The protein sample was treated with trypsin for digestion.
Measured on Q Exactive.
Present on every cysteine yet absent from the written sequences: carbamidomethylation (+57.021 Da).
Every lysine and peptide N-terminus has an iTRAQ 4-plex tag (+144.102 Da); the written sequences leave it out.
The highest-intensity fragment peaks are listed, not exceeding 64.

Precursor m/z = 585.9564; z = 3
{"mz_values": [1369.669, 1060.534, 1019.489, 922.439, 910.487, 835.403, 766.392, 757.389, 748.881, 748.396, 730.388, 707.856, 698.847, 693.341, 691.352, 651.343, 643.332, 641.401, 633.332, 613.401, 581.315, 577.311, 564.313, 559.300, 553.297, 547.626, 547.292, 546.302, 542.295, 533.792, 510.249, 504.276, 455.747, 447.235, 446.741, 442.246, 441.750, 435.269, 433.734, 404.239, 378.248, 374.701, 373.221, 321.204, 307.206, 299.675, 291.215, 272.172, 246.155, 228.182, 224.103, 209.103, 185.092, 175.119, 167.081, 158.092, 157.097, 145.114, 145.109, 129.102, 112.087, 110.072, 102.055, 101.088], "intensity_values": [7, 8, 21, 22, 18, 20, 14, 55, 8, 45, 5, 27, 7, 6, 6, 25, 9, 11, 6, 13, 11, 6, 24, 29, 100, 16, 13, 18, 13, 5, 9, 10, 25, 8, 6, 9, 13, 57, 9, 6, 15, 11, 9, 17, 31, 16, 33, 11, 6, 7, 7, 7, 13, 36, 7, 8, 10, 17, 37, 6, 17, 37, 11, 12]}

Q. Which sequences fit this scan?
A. VES(ph)RPTNPSEGSK
ID confidence: 99%

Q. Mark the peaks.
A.
291.215 → y1 +K
378.248 → y2 +S
435.269 → y3 +G
564.313 → y4 +E
651.343 → y5 +S
748.396 → y6 +P
374.701 → y6²⁺
1060.534 → y9 +PTN
373.221 → b2 +VE
546.302 → y4-H2O
633.332 → y5-H2O
730.388 → y6-H2O
643.332 → y11-H3PO4²⁺
707.856 → y12-H3PO4²⁺
442.246 → b3-H3PO4
299.675 → b4-H3PO4²⁺
910.487 → b7-H3PO4
455.747 → b7-H3PO4²⁺
504.276 → b8-H3PO4²⁺
553.297 → prec-H3PO4³⁺
157.097 → internal PS-CO
167.081 → internal PS-H2O
185.092 → internal PS
102.055 → immonium E
112.087 → immonium R-NH3
145.109 → whole tag

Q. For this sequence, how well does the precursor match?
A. The calculated m/z equals 585.9554; accordingly, the error equals +1.7 ppm.

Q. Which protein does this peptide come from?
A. Trafficking protein particle complex subunit 9 (Trappc9, Q3U0M1), residues 832 to 844.

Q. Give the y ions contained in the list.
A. y1, y2, y3, y4, y5, y6 and y9.

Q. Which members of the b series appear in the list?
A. b2.